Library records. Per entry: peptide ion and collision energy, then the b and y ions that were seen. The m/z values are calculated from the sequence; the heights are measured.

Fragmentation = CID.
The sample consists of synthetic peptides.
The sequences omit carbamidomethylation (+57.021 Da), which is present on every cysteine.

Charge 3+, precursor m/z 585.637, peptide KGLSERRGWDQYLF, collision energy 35
166.086   1.64 <y1>
186.124   0.08 <b2>
193.624   0.01 <b4(2+)>
258.145   0.07 <b5(2+)>
279.170   3.78 <y2>
299.208   0.13 <b3>
336.195   0.26 <b6(2+)>
386.240   0.08 <b4>
414.246   0.34 <b7(2+)>
442.234   0.42 <y3>
515.282   3.61 <b5>
535.796   1.87 <b9(2+)>
570.292   8.20 <y4>
593.310   21.66 <b10(2+)>
620.815   3.16 <y9(2+)>
657.339   5.57 <b11(2+)>
671.383   0.91 <b6>
728.852   1.49 <y11(2+)>
738.871   53.86 <b12(2+)>
795.413   100.00 <b13(2+)>
813.905   62.40 <y13(2+)>
827.485   0.09 <b7>
871.398   0.10 <y6>
884.506   0.05 <b8>
928.420   0.15 <y7>
1070.585   0.01 <b9>
1084.521   0.02 <y8>
1185.612   0.03 <b10>

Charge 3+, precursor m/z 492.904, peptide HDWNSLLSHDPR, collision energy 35
175.119   1.66 <y1>
194.103   0.18 <y3(2+)>
220.090   0.04 <b3(2+)>
253.093   1.35 <b2>
262.632   0.22 <y4(2+)>
272.172   32.59 <y2>
277.111   0.17 <b4(2+)>
306.148   0.43 <y5(2+)>
320.627   0.21 <b5(2+)>
362.690   0.40 <y6(2+)>
377.169   0.31 <b6(2+)>
387.199   0.32 <y3>
419.233   0.19 <y7(2+)>
433.711   0.29 <b7(2+)>
439.172   0.32 <b3>
477.227   0.45 <b8(2+)>
519.770   0.26 <y9(2+)>
524.258   0.70 <y4>
545.757   0.82 <b9(2+)>
553.215   0.27 <b4>
603.270   100.00 <b10(2+)>
611.290   1.55 <y5>
612.810   0.91 <y10(2+)>
640.247   0.78 <b5>
651.797   0.10 <b11(2+)>
670.323   1.06 <y11(2+)>
724.374   1.03 <y6>
753.331   1.16 <b6>
837.458   0.14 <y7>
866.416   1.02 <b7>
924.490   0.01 <y8>
953.448   1.39 <b8>
1038.533   0.01 <y9>

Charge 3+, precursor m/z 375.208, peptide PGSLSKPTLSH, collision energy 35
155.081   7.35 <b2>
156.077   15.76 <y1>
178.600   0.18 <y3(2+)>
242.114   7.04 <b3>
243.109   5.30 <y2>
277.650   100.00 <y5(2+)>
285.666   4.06 <b6(2+)>
334.192   13.90 <b7(2+)>
341.698   2.80 <y6(2+)>
355.198   10.10 <b4>
356.193   8.33 <y3>
385.214   3.96 <y7(2+)>
441.258   1.03 <b9(2+)>
442.230   18.01 <b5>
457.241   14.45 <y4>
484.774   2.13 <b10(2+)>
485.272   37.94 <y9(2+)>
513.783   58.89 <y10(2+)>
554.293   42.11 <y5>
570.325   17.71 <b6>
682.388   0.93 <y6>
768.425   0.10 <b8>
769.420   1.79 <y7>
881.509   0.08 <b9>
882.504   0.13 <y8>

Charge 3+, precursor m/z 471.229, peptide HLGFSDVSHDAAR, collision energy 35
159.100   0.23 <y3(2+)>
175.119   1.40 <y1>
246.156   0.88 <y2>
251.150   22.92 <b2>
271.640   0.11 <b5(2+)>
285.143   14.97 <y5(2+)>
308.172   0.92 <b3>
317.193   6.29 <y3>
328.659   11.29 <y6(2+)>
378.193   27.93 <y7(2+)>
422.203   2.74 <b8(2+)>
432.220   14.49 <y4>
435.707   1.71 <y8(2+)>
455.240   1.70 <b4>
479.223   4.54 <y9(2+)>
490.733   2.10 <b9(2+)>
542.272   0.68 <b5>
548.246   5.88 <b10(2+)>
552.757   5.72 <y10(2+)>
569.279   10.47 <y5>
581.268   100.00 <y11(2+)>
583.765   1.66 <b11(2+)>
619.283   2.78 <b12(2+)>
637.810   38.92 <y12(2+)>
656.311   14.84 <y6>
657.299   25.34 <b6>
755.379   1.88 <y7>
756.367   6.40 <b7>
843.400   3.99 <b8>
870.406   0.93 <y8>
957.438   1.53 <y9>
1104.507   0.04 <y10>
1237.560   0.04 <b12>

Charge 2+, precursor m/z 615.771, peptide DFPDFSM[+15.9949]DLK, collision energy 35
260.197   1.44 <y2>
263.103   3.23 <b2>
360.155   0.74 <b3>
375.224   0.34 <y3>
436.197   0.01 <y7(2+)>
475.182   0.87 <b4>
484.723   100.00 <y8(2+)>
522.259   0.52 <y4>
558.258   1.19 <y9(2+)>
609.291   2.04 <y5>
622.251   0.34 <b5>
709.283   1.36 <b6>
756.360   1.32 <y6>
856.318   0.33 <b7>
871.387   2.31 <y7>
968.439   19.21 <y8>
971.345   0.82 <b8>
1084.429   1.50 <b9>

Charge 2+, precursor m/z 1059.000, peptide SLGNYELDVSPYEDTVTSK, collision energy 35
335.193   2.70 <y3>
372.188   0.47 <b4>
434.261   0.79 <y4>
520.251   0.23 <y9(2+)>
535.251   4.30 <b5>
535.309   4.30 <y5>
613.301   0.68 <y11(2+)>
650.336   3.21 <y6>
664.294   1.99 <b6>
727.357   0.26 <y13(2+)>
777.378   2.17 <b7>
779.378   2.38 <y7>
873.409   0.56 <y15(2+)>
892.405   6.57 <b8>
930.431   0.90 <y16(2+)>
942.441   1.36 <y8>
958.942   1.70 <y17(2+)>
991.473   18.48 <b9>
1015.484   1.11 <y18(2+)>
1039.494   43.09 <y9>
1078.505   4.56 <b10>
1126.526   100.00 <y10>
1175.558   0.47 <b11>
1225.595   16.74 <y11>
1338.621   0.88 <b12>
1340.622   28.52 <y12>
1453.706   16.98 <y13>
1467.664   1.61 <b13>
1582.691   10.82 <b14>
1582.748   10.82 <y14>
1683.738   0.89 <b15>
1745.812   1.91 <y15>
1782.807   2.76 <b16>
1859.854   0.06 <y16>
1883.854   0.79 <b17>
1916.876   0.23 <y17>
1970.887   0.43 <b18>

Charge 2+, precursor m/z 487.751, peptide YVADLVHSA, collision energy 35
177.087   2.97 <y2>
207.111   0.21 <y4(2+)>
263.139   38.43 <b2>
314.146   8.47 <y3>
321.166   0.25 <y6(2+)>
334.176   6.37 <b3>
413.214   11.68 <y4>
443.227   55.47 <b8(2+)>
449.203   6.87 <b4>
526.298   2.26 <y5>
562.287   7.62 <b5>
641.325   10.08 <y6>
661.356   3.32 <b6>
712.362   100.00 <y7>
798.414   4.02 <b7>
811.431   1.69 <y8>
885.446   2.19 <b8>

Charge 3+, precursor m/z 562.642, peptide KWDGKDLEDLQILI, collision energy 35
215.608   0.02 <b3(2+)>
244.119   0.04 <b4(2+)>
245.186   3.43 <y2>
308.166   0.02 <b5(2+)>
315.182   0.05 <b2>
358.270   0.74 <y3>
422.222   0.04 <b7(2+)>
430.208   0.33 <b3>
486.329   0.48 <y4>
486.743   0.48 <b8(2+)>
487.230   0.35 <b4>
544.256   1.14 <b9(2+)>
599.413   0.13 <y5>
600.798   0.98 <b10(2+)>
615.325   0.06 <b5>
628.858   0.01 <y11(2+)>
664.828   10.30 <b11(2+)>
686.372   0.12 <y12(2+)>
714.440   0.05 <y6>
721.370   73.00 <b12(2+)>
777.912   100.00 <b13(2+)>
843.436   0.13 <b7>
843.482   0.13 <y7>
956.566   0.04 <y8>
972.479   0.09 <b8>
1087.505   0.04 <b9>
1200.589   0.05 <b10>

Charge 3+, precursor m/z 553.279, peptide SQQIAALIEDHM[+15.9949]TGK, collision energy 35
204.134   0.15 <y2>
216.098   6.93 <b2>
295.142   0.86 <y5(2+)>
305.182   0.24 <y3>
344.156   3.02 <b3>
352.655   0.35 <y6(2+)>
417.177   0.57 <y7(2+)>
452.217   0.62 <y4>
457.241   2.12 <b4>
473.719   0.98 <y8(2+)>
528.278   0.76 <b5>
530.261   2.27 <y9(2+)>
565.779   3.36 <y10(2+)>
589.276   0.59 <y5>
599.315   0.45 <b6>
601.298   18.65 <y11(2+)>
603.809   0.09 <b11(2+)>
657.840   13.04 <y12(2+)>
677.327   0.13 <b12(2+)>
704.303   1.28 <y6>
721.869   100.00 <y13(2+)>
727.851   0.29 <b13(2+)>
825.483   0.18 <b8>
833.346   0.91 <y7>
946.430   0.80 <y8>
1059.514   0.06 <y9>
1069.552   0.09 <b10>
1130.551   0.11 <y10>
1201.588   0.15 <y11>
1314.672   0.06 <y12>

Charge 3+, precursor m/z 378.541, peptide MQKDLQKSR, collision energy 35
175.119   3.13 <y1>
195.627   0.75 <y3(2+)>
252.118   1.96 <b4(2+)>
260.106   15.32 <b2>
262.151   8.76 <y2>
308.660   2.17 <b5(2+)>
316.198   80.13 <y5(2+)>
372.689   45.97 <b6(2+)>
373.711   5.38 <y6(2+)>
388.201   2.45 <b3>
390.246   16.19 <y3>
437.759   100.00 <y7(2+)>
480.253   4.97 <b8(2+)>
501.788   64.40 <y8(2+)>
503.228   30.93 <b4>
518.305   6.56 <y4>
616.312   1.78 <b5>
631.389   2.17 <y5>
744.371   0.77 <b6>
746.416   4.10 <y6>

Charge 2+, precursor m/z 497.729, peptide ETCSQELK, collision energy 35
147.113   30.35 <y1>
231.098   5.98 <b2>
259.153   4.77 <y4(2+)>
260.197   42.53 <y2>
382.684   89.65 <y6(2+)>
389.239   94.43 <y3>
391.128   3.36 <b3>
433.208   21.58 <y7(2+)>
478.160   12.36 <b4>
517.298   54.20 <y4>
604.330   100.00 <y5>
606.219   6.16 <b5>
735.261   8.45 <b6>
764.361   29.00 <y6>
848.345   12.78 <b7>
865.408   5.54 <y7>

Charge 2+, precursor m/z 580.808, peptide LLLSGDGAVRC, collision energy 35
179.048   2.37 <y1>
227.175   52.15 <b2>
335.150   21.59 <y2>
340.259   22.36 <b3>
427.292   19.25 <b4>
434.218   31.37 <y3>
467.724   40.16 <y9(2+)>
484.313   23.67 <b5>
491.788   10.77 <b10(2+)>
505.255   16.94 <y4>
524.266   29.22 <y10(2+)>
562.277   90.77 <y5>
599.340   14.86 <b6>
656.361   4.80 <b7>
677.304   27.12 <y6>
734.325   67.43 <y7>
821.357   100.00 <y8>
826.467   12.68 <b9>
934.441   97.31 <y9>
982.568   26.76 <b10>

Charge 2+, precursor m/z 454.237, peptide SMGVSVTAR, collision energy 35
175.119   1.06 <y1>
219.080   24.90 <b2>
246.156   3.12 <y2>
267.156   0.11 <y5(2+)>
276.101   9.55 <b3>
316.690   0.13 <y6(2+)>
345.201   1.87 <y7(2+)>
347.204   37.52 <y3>
375.170   41.06 <b4>
410.721   3.37 <y8(2+)>
446.272   11.37 <y4>
462.202   2.07 <b5>
533.304   88.57 <y5>
561.270   4.08 <b6>
632.373   6.30 <y6>
662.318   1.35 <b7>
689.394   100.00 <y7>
733.355   0.54 <b8>
820.435   0.12 <y8>

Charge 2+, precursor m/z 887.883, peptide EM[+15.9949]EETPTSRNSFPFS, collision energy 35
253.118   0.66 <y2>
277.085   1.10 <b2>
350.171   51.95 <y3>
406.128   1.59 <b3>
471.227   1.44 <y8(2+)>
497.239   8.54 <y4>
535.170   3.71 <b4>
539.229   2.30 <b9(2+)>
570.278   2.35 <y10(2+)>
584.271   2.63 <y5>
596.251   2.10 <b10(2+)>
636.218   7.01 <b5>
639.767   2.15 <b11(2+)>
685.323   6.28 <y12(2+)>
698.314   3.88 <y6>
713.301   17.59 <b12(2+)>
733.271   2.09 <b6>
749.844   3.11 <y13(2+)>
761.828   9.39 <b13(2+)>
823.362   10.91 <y14(2+)>
834.319   5.92 <b7>
835.362   31.76 <b14(2+)>
854.416   6.37 <y7>
921.351   1.43 <b8>
941.448   6.37 <y8>
1042.495   1.77 <y9>
1077.452   4.64 <b9>
1139.548   50.05 <y10>
1191.495   5.26 <b10>
1240.596   14.99 <y11>
1278.527   7.74 <b11>
1369.638   2.45 <y12>
1425.595   100.00 <b12>
1498.681   3.16 <y13>
1522.648   0.11 <b13>
1645.716   0.31 <y14>